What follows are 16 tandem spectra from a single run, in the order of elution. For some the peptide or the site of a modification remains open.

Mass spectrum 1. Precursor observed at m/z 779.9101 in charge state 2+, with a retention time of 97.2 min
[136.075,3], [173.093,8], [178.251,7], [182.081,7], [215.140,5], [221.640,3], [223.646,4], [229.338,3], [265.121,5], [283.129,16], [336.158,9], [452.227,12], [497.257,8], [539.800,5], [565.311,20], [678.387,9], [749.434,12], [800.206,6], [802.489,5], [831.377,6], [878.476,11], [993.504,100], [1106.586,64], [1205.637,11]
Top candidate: SLNHILAEDIVATY
Match confidence: secure
Formula: C70H111N17O23; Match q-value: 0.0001; Taxon: Staphylococcus aureus; Specificity: one end was not made by the enzyme
Matched peaks: 136.075 -> immonium Y, 173.093 -> internal-AT, 182.081 -> y1, 265.121 -> y2-H2O, 283.129 -> y2, 336.158 -> y3-H2O, 452.227 -> b4, 497.257 -> b9^2, 565.311 -> b5, 678.387 -> b6, 749.434 -> b7, 878.476 -> b8, 993.504 -> b9, 1106.586 -> b10

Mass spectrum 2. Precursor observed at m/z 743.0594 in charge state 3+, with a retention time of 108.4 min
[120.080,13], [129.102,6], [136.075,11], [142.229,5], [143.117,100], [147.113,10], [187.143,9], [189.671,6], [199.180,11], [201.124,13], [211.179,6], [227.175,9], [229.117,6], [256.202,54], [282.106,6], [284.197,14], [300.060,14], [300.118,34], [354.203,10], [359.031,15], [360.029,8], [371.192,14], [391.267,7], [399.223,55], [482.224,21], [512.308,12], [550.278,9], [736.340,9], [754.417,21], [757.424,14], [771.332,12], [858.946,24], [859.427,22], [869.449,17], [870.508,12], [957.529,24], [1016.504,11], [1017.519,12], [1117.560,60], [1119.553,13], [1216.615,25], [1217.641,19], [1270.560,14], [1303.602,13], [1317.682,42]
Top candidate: [Carbamidomethyl]-IIDIPSDVTVTFDGNHVTVK
Match confidence: favoured
Matched peaks: 120.080 -> immonium F, 129.102 -> y1-H2O, 143.117 -> a1, 147.113 -> y1, 201.124 -> internal-VT, 229.117 -> internal-ID, 256.202 -> a2, 282.106 -> internal-PSD-H2O, 284.197 -> b2, 300.118 -> internal-PSD, 399.223 -> b3, 512.308 -> b4, 550.278 -> y10-H2O^2, 754.417 -> y7, 869.449 -> y8, 1016.504 -> y9, 1117.560 -> y10, 1216.615 -> y11, 1317.682 -> y12

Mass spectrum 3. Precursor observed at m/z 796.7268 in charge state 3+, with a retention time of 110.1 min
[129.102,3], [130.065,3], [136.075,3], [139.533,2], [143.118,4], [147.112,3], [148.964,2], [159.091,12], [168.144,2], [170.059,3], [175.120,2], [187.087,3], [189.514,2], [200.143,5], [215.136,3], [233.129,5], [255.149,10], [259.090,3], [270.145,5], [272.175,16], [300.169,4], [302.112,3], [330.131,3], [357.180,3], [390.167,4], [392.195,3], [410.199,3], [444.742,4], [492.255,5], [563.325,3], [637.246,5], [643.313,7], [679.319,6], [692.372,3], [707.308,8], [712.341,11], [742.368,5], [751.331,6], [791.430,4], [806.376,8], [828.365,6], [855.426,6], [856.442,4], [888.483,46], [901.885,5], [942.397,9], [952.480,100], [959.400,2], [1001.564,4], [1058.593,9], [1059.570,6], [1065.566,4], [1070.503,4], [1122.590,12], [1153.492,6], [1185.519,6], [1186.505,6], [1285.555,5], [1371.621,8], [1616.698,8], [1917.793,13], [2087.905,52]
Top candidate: SSLSAASGYAEEIGLPYEM[Oxidation]GLVK
Match confidence: probable
Formula: C105H166N24O37S; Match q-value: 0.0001; Taxon: Staphylococcus aureus; Specificity: one end was not made by the enzyme
Matched peaks: 129.102 -> y1-H2O, 136.075 -> immonium Y, 147.112 -> y1, 270.145 -> b3-H2O, 330.131 -> internal-AEE, 357.180 -> b4-H2O, 390.167 -> internal-PYE, 563.325 -> y5, 643.313 -> b8-H2O, 692.372 -> y6, 707.308 -> internal-PYEM[Oxidation]GL, 791.430 -> y7-CH4SO, 806.376 -> b9-H2O, 855.426 -> y7, 888.483 -> y8-CH4SO, 952.480 -> y8, 1001.564 -> y9-CH4SO, 1058.593 -> y10-CH4SO, 1065.566 -> y9, 1122.590 -> y10, 1153.492 -> b12

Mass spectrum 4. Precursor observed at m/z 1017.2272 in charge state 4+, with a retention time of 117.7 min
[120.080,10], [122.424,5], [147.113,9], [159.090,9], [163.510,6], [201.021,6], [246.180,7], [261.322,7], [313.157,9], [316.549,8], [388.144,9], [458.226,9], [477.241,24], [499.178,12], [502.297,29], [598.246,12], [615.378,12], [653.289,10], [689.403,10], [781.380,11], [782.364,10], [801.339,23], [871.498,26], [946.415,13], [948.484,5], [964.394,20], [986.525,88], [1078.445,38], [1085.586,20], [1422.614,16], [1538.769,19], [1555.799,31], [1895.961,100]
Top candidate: ESN[Deamidated]GQVNAYNPSGASGLFQTM[Oxidation]PGWGPTNTVDQQINAAVK
Match confidence: favoured
Competing matches: ESNGQ[Deamidated]VNAYNPSGASGLFQTM[Oxidation]PGWGPTNTVDQQINAAVK [outside chance]; ESNGQVN[Deamidated]AYNPSGASGLFQTM[Oxidation]PGWGPTNTVDQQINAAVK [outside chance]
The peaks do not settle the modification site.
Matched peaks (first sequence): 120.080 -> immonium F, 147.113 -> y1, 159.090 -> immonium W, 246.180 -> y2, 388.144 -> internal-SN[Deamidated]GQ, 499.178 -> b5-H2O, 502.297 -> y5, 598.246 -> b6-H2O, 615.378 -> y6, 801.339 -> b8, 871.498 -> y8, 948.484 -> y18^2, 964.394 -> b9, 986.525 -> y9, 1078.445 -> b10, 1085.586 -> y10, 1538.769 -> y15-NH3, 1555.799 -> y15, 1895.961 -> y18

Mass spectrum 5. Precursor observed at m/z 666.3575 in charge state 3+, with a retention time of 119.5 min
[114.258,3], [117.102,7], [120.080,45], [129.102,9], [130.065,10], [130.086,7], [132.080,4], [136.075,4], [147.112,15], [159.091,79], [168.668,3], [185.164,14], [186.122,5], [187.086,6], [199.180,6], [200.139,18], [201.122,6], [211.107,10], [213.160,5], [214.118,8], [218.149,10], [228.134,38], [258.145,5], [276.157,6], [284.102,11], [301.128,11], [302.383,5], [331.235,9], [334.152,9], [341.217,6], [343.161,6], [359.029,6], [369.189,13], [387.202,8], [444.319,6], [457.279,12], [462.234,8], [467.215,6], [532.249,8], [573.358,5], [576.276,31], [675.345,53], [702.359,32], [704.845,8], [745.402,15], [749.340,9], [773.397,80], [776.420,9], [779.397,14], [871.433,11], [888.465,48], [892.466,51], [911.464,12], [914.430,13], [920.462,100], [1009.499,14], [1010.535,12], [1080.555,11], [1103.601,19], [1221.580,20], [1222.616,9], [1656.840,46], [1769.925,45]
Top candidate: VQLVGDDLFVTNTEILAK plus a sodium ion in place of a proton (+21.982 Da), site not determined
Match confidence: probable
Matched peaks: 120.080 -> immonium F, 129.102 -> y1-H2O, 130.086 -> y1-NH3, 147.112 -> y1, 200.139 -> a2, 201.122 -> y2-NH3, 211.107 -> b2-NH3, 218.149 -> y2, 228.134 -> b2, 331.235 -> y3, 341.217 -> b3, 444.319 -> y4, 462.234 -> internal-FVTN, 573.358 -> y5, 749.340 -> b7, 779.397 -> y14^2, 1009.499 -> b9, 1656.840 -> y15, 1769.925 -> y16

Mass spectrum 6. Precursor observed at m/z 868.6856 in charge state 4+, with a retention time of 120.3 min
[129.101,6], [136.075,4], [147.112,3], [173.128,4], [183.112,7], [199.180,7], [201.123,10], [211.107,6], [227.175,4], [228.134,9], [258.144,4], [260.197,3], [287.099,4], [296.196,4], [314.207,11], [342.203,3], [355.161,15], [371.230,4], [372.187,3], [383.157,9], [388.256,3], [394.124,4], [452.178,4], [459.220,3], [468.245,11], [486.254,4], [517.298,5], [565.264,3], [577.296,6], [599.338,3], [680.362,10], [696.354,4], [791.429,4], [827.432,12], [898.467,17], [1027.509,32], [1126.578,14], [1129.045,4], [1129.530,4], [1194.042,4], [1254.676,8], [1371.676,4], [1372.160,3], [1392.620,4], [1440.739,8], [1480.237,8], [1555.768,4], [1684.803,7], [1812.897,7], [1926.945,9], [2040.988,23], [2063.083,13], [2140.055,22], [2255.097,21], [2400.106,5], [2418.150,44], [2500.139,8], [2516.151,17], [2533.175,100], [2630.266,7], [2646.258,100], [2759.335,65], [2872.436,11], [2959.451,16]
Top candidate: INN[Deamidated]GISLLIDYDVNNKEDADKVEAFYEQIK
Match confidence: probable
Formula: C154H239N37O54
Matched peaks: 129.101 -> y1-H2O, 136.075 -> immonium Y, 147.112 -> y1, 173.128 -> internal-IS-CO, 183.112 -> internal-IS-H2O, 199.180 -> internal-LL-CO, 201.123 -> internal-IS, 211.107 -> b2-NH3, 227.175 -> internal-LL, 228.134 -> b2, 258.144 -> internal-KE, 260.197 -> y2, 287.099 -> internal-NN[Deamidated]G, 296.196 -> internal-ISL-H2O, 314.207 -> internal-ISL, 342.203 -> internal-LID, 371.230 -> y3-NH3, 372.187 -> internal-NKE, 383.157 -> b4-NH3, 388.256 -> y3, 394.124 -> internal-DYD, 517.298 -> y4, 680.362 -> y5, 696.354 -> b7-NH3, 827.432 -> y6, 898.467 -> y7, 1027.509 -> y8, 1126.578 -> y9, 1254.676 -> y10, 1440.739 -> y12, 1480.237 -> y25^2, 1555.768 -> y13, 1684.803 -> y14, 1812.897 -> y15, 1926.945 -> y16, 2040.988 -> y17, 2140.055 -> y18, 2255.097 -> y19, 2418.150 -> y20, 2516.151 -> y21-NH3, 2533.175 -> y21, 2646.258 -> y22, 2759.335 -> y23, 2872.436 -> y24, 2959.451 -> y25

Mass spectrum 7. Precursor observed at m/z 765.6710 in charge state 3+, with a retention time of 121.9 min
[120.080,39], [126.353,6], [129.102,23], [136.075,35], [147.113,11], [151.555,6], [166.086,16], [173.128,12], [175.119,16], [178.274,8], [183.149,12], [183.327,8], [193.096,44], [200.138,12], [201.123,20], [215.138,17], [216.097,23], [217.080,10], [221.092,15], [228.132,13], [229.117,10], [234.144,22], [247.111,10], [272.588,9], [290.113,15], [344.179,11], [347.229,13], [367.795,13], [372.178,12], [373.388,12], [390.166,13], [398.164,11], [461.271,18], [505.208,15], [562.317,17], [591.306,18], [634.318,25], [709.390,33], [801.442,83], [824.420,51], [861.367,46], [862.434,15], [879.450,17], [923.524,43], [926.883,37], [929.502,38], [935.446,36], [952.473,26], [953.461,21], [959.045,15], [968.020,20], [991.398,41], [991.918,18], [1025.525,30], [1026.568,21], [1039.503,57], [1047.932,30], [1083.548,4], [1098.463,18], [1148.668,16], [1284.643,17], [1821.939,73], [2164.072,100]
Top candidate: VTIEMPEEYMGDIMGDVTSR + a sodium ion in place of a proton (+21.982 Da) (site open)
Match confidence: uncertain
Matched peaks: 136.075 -> immonium Y, 173.128 -> a2, 175.119 -> y1, 201.123 -> b2, 634.318 -> y6, 861.367 -> y15^2, 926.883 -> y16^2, 991.398 -> y17^2, 1047.932 -> y18^2, 1098.463 -> y19^2

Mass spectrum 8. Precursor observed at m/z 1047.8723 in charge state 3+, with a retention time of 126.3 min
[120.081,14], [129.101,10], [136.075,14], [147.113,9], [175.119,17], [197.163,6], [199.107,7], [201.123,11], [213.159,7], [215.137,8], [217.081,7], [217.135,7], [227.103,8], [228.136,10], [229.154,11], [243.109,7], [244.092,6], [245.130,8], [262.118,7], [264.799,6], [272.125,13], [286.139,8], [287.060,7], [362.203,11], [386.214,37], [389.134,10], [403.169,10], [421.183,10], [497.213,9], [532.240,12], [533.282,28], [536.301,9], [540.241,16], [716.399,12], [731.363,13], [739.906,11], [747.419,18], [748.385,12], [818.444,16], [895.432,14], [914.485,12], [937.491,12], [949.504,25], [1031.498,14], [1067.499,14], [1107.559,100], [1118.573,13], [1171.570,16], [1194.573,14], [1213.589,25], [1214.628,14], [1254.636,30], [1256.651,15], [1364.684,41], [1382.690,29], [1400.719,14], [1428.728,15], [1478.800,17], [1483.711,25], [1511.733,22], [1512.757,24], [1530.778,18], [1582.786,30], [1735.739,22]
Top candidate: VGSGGIMLPN[Deamidated]HAPLIVAEQFGTMATLFPNR isolated at M+2
Match confidence: favoured
Competing matches: VGSGGIMLPNHAPLIVAEQFGTMATLFPNR isolated at M+3 [outside chance]
Either deamidation, or the instrument picked a heavier isotope.
Matched peaks (first sequence): 120.081 -> immonium F, 129.101 -> a2, 175.119 -> y1, 213.159 -> internal-IV, 215.137 -> internal-TL, 228.136 -> internal-GGI, 245.130 -> internal-IM, 386.214 -> y3, 421.183 -> internal-PN[Deamidated]HA, 533.282 -> y4, 747.419 -> y6, 818.444 -> y7, 949.504 -> y8, 1107.559 -> y10, 1254.636 -> y11, 1364.684 -> y12-H2O, 1382.690 -> y12, 1511.733 -> y13, 1582.786 -> y14

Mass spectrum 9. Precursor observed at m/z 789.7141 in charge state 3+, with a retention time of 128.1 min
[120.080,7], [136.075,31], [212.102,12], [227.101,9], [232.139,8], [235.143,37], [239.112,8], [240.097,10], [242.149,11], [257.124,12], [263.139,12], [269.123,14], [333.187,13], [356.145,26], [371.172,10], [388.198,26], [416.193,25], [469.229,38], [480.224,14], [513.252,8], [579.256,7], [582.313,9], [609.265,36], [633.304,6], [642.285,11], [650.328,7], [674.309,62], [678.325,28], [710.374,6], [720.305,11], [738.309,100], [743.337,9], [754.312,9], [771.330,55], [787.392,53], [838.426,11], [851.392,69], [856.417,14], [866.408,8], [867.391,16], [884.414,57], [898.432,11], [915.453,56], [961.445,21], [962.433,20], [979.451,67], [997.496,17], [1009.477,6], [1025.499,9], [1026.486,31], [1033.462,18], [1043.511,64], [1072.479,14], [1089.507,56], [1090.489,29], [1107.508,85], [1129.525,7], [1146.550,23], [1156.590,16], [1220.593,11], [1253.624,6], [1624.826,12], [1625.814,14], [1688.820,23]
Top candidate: VYPNGFPEELIQQIEEM[Oxidation]TGR isolated at M+1
Match confidence: secure
Formula: C104H160N26O35S; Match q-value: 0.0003; Taxon: Staphylococcus aureus
Matched peaks: 120.080 -> immonium F, 136.075 -> immonium Y, 212.102 -> internal-PN, 227.101 -> internal-PE, 232.139 -> y2, 235.143 -> a2, 242.149 -> internal-IQ, 257.124 -> internal-QQ, 263.139 -> b2, 269.123 -> internal-PNG, 333.187 -> y3, 356.145 -> internal-PEE, 416.193 -> internal-PNGF, 469.229 -> internal-PEEL, 480.224 -> y4, 582.313 -> internal-PEELI, 609.265 -> y5, 642.285 -> internal-PNGFPE, 650.328 -> a6, 674.309 -> y6-CH4SO, 678.325 -> b6, 710.374 -> internal-PEELIQ, 720.305 -> y6-H2O, 738.309 -> y6, 787.392 -> y7-CH4SO, 851.392 -> y7, 915.453 -> y8-CH4SO, 961.445 -> y8-H2O, 962.433 -> y8-NH3, 979.451 -> y8, 1033.462 -> b9, 1043.511 -> y9-CH4SO, 1089.507 -> y9-H2O, 1090.489 -> y9-NH3, 1107.508 -> y9, 1129.525 -> b10-NH3, 1146.550 -> b10, 1156.590 -> y10-CH4SO, 1220.593 -> y10, 1624.826 -> y14-CH4SO, 1688.820 -> y14

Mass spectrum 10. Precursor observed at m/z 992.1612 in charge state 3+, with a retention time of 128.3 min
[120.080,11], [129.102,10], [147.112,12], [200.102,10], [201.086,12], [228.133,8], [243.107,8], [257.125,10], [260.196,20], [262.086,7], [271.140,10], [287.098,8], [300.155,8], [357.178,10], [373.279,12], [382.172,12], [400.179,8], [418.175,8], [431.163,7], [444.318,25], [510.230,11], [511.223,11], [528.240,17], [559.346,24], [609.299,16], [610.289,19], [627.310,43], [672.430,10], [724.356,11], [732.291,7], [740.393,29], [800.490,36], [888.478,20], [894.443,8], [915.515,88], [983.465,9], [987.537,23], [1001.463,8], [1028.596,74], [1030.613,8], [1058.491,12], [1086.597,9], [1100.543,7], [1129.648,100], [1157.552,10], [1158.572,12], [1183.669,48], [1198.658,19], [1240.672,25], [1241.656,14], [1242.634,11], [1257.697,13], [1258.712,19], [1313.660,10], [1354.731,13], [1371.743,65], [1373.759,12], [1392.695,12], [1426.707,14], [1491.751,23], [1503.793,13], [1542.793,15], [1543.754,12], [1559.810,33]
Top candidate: EAAQQVINM[Oxidation]GVEQGMNQTLDQLDALLK isolated at M+1
Match confidence: secure
Formula: C124H209N35O45S2; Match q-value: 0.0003
Matched peaks: 129.102 -> y1-H2O, 147.112 -> y1, 200.102 -> internal-AQ, 201.086 -> b2, 228.133 -> internal-QV, 243.107 -> internal-NQ, 257.125 -> internal-QQ, 260.196 -> y2, 262.086 -> internal-NM[Oxidation], 271.140 -> internal-AAQ, 300.155 -> internal-LDA, 357.178 -> internal-VEQ, 373.279 -> y3, 382.172 -> b4-H2O, 400.179 -> b4, 418.175 -> internal-NM[Oxidation]GV, 444.318 -> y4, 510.230 -> b5-H2O, 511.223 -> b5-NH3, 528.240 -> b5, 559.346 -> y5, 609.299 -> b6-H2O, 610.289 -> b6-NH3, 627.310 -> b6, 672.430 -> y6, 740.393 -> b7, 800.490 -> y7, 915.515 -> y8, 983.465 -> b9-H2O, 1001.463 -> b9, 1028.596 -> y9, 1058.491 -> b10, 1129.648 -> y10, 1157.552 -> b11, 1240.672 -> y11-NH3, 1257.697 -> y11, 1354.731 -> y12-NH3, 1371.743 -> y12, 1542.793 -> y14-NH3, 1559.810 -> y14

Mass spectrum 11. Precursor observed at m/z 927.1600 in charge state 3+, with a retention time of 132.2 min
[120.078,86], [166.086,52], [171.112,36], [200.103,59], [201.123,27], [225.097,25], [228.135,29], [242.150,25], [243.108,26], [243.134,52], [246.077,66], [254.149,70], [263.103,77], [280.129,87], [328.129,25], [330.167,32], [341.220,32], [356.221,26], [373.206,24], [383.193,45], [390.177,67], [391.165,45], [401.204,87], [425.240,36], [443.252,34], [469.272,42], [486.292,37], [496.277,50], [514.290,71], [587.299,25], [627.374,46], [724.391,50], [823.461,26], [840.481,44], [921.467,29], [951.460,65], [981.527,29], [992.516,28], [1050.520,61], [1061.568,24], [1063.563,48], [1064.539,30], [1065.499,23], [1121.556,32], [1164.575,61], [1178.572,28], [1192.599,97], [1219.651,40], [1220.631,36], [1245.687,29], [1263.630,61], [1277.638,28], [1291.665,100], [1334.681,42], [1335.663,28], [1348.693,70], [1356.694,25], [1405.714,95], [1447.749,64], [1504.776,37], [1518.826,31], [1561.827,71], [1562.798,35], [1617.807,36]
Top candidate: ASLELLNVESAQELGHVVAAVGLAQNF
Match confidence: uncertain
Matched peaks: 166.086 -> y1, 228.135 -> internal-AVG, 242.150 -> internal-VAA, 254.149 -> b3-H2O, 263.103 -> y2-NH3, 280.129 -> y2, 330.167 -> internal-SLE, 341.220 -> internal-LLN, 373.206 -> a4, 383.193 -> b4-H2O, 390.177 -> y3-H2O, 391.165 -> y3-NH3, 401.204 -> b4, 443.252 -> internal-SLEL, 486.292 -> a5, 496.277 -> b5-H2O, 514.290 -> b5, 627.374 -> b6, 724.391 -> b7-NH3, 823.461 -> b8-NH3, 840.481 -> b8

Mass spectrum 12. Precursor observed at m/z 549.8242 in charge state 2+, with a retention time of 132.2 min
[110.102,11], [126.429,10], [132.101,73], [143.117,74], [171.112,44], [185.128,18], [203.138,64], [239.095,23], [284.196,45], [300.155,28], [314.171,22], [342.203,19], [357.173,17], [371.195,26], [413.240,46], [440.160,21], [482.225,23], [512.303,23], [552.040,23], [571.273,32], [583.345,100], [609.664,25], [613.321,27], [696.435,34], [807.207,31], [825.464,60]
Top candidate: AVLIDAIEAAL
Match confidence: secure
Formula: C50H87N11O16; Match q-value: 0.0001; Specificity: one end was not made by the enzyme
Matched peaks: 132.101 -> y1, 143.117 -> a2, 171.112 -> b2, 185.128 -> y2-H2O, 203.138 -> y2, 284.196 -> b3, 300.155 -> internal-IDA, 314.171 -> internal-AIE, 342.203 -> internal-LID, 413.240 -> internal-LIDA, 512.303 -> b5, 583.345 -> b6, 696.435 -> b7, 825.464 -> b8

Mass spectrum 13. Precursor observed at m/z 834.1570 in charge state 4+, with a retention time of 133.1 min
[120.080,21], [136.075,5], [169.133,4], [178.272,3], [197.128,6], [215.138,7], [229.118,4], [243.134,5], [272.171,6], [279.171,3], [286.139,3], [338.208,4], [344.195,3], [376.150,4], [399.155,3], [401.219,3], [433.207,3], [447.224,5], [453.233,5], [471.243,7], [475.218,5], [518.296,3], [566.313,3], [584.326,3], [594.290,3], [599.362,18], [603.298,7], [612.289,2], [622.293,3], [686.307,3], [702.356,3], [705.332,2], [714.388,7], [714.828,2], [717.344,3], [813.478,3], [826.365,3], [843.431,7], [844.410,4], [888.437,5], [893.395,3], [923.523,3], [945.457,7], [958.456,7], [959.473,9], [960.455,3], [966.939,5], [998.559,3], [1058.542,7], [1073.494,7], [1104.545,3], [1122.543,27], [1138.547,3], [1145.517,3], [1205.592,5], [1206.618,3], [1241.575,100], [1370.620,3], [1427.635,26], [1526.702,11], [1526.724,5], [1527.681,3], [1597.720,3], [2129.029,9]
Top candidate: EILDLPDYVFPVFGMAVGEPADDEN[Deamidated]GAAKPR
Match confidence: secure
Formula: C150H225N35O49S; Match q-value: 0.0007; Taxon: Staphylococcus aureus
Matched peaks: 120.080 -> immonium F, 136.075 -> immonium Y, 169.133 -> internal-PV-CO, 197.128 -> internal-PV, 215.138 -> a2, 229.118 -> internal-LD, 243.134 -> b2, 272.171 -> y2, 286.139 -> internal-VGE, 338.208 -> b3-H2O, 344.195 -> internal-VFP, 376.150 -> internal-PDY, 401.219 -> internal-PVFG, 453.233 -> b4-H2O, 471.243 -> b4, 475.218 -> internal-PDYV, 566.313 -> b5-H2O, 584.326 -> b5, 599.362 -> y6, 603.298 -> internal-PVFGMA, 612.289 -> y12-H2O^2, 714.388 -> y7, 843.431 -> y8, 893.395 -> y18^2, 958.456 -> y9, 959.473 -> b8, 966.939 -> y19^2, 1058.542 -> b9, 1073.494 -> y10, 1138.547 -> y22^2, 1205.592 -> b10, 1241.575 -> y12, 1370.620 -> y13, 1427.635 -> y14, 1526.702 -> y15, 1597.720 -> y16

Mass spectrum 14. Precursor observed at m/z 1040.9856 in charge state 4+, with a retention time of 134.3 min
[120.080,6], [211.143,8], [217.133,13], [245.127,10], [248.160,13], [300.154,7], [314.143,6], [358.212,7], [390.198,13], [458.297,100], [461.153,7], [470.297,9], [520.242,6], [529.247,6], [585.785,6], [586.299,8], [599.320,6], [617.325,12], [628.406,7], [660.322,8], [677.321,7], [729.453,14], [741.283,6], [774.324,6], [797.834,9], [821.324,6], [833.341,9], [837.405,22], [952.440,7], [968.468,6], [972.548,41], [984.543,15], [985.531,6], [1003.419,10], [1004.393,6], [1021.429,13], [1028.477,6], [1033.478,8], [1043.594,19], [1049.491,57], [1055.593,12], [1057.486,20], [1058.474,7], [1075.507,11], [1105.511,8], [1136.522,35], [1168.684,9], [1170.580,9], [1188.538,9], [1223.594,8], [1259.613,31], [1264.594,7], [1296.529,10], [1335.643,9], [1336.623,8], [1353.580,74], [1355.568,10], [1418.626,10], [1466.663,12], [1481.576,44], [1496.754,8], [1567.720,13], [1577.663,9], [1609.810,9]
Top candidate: IALDGAN[Deamidated]GSTSSLAPFLFGDLEADTETIGC[Carbamidomethyl]SPDGYNINEK
Match confidence: probable
Formula: C179H274N44O68S
Matched peaks: 120.080 -> immonium F, 300.154 -> internal-ALD, 358.212 -> internal-PFL, 390.198 -> y3, 599.320 -> y5-H2O, 617.325 -> y5, 837.405 -> y7, 952.440 -> y8, 1049.491 -> y9, 1057.486 -> b12-H2O, 1058.474 -> b12-NH3, 1075.507 -> b12, 1136.522 -> y10, 1170.580 -> b13-H2O, 1259.613 -> b14, 1353.580 -> y12, 1466.663 -> y13, 1567.720 -> y14

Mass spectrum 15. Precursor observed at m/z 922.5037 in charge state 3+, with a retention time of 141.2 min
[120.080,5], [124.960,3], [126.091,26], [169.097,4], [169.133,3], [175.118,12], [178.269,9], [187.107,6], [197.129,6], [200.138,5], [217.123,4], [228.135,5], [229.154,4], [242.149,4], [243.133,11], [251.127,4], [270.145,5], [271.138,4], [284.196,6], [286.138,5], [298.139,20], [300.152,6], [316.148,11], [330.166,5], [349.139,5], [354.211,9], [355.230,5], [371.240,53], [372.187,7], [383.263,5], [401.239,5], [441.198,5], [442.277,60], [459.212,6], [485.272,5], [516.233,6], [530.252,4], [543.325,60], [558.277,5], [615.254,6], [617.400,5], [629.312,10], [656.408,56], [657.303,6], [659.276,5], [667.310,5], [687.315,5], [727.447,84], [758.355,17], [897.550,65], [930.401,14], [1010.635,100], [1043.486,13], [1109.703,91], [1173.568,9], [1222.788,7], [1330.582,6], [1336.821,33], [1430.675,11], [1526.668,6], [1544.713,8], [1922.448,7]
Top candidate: VSEIEAEGDIETGVNIVLK[Acetyl]ALTAPVR
Match confidence: probable
Formula: C121H205N31O42; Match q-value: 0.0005; Taxon: Staphylococcus aureus
Matched peaks: 126.091 -> immonium K(ac)-NH3, 169.097 -> b2-H2O, 169.133 -> internal-PV-CO, 175.118 -> y1, 187.107 -> b2, 197.129 -> internal-PV, 200.138 -> internal-NI-CO, 228.135 -> internal-NI, 242.149 -> internal-K[Acetyl]A, 243.133 -> internal-EI, 270.145 -> internal-TAP, 271.138 -> internal-GVN, 284.196 -> internal-LK[Acetyl], 286.138 -> internal-GDI, 298.139 -> b3-H2O, 316.148 -> b3, 330.166 -> internal-SEI, 354.211 -> y3-NH3, 371.240 -> y3, 372.187 -> internal-TGVN, 383.263 -> internal-VLK[Acetyl], 442.277 -> y4, 543.325 -> y5, 558.277 -> b5, 629.312 -> b6, 656.408 -> y6, 727.447 -> y7, 758.355 -> b7, 897.550 -> y8, 930.401 -> b9, 1010.635 -> y9, 1043.486 -> b10, 1109.703 -> y10, 1222.788 -> y11, 1336.821 -> y12, 1526.668 -> b15-NH3

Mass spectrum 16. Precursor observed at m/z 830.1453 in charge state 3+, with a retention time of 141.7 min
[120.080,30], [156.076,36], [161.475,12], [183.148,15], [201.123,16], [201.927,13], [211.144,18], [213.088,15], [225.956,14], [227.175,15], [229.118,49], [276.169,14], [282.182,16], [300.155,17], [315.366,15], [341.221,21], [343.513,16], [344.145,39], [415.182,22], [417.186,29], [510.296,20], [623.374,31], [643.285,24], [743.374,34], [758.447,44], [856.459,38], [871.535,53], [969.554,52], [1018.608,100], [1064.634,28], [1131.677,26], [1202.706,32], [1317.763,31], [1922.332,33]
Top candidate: VEAPLIQAQLIETILLNIVNFH
Match confidence: probable
Formula: C116H190N28O32; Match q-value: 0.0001; Specificity: one end was not made by the enzyme
Matched peaks: 120.080 -> immonium F, 156.076 -> y1, 201.123 -> a2, 229.118 -> b2, 282.182 -> internal-APL, 300.155 -> b3, 417.186 -> y3, 510.296 -> b5, 623.374 -> b6, 743.374 -> y6, 856.459 -> y7, 969.554 -> y8

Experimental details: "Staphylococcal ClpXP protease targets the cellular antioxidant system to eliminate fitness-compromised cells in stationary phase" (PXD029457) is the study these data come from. The analysed material came from Staphylococcus aureus. Protease used: trypsin. Acquisition was done on Orbitrap Fusion Lumos.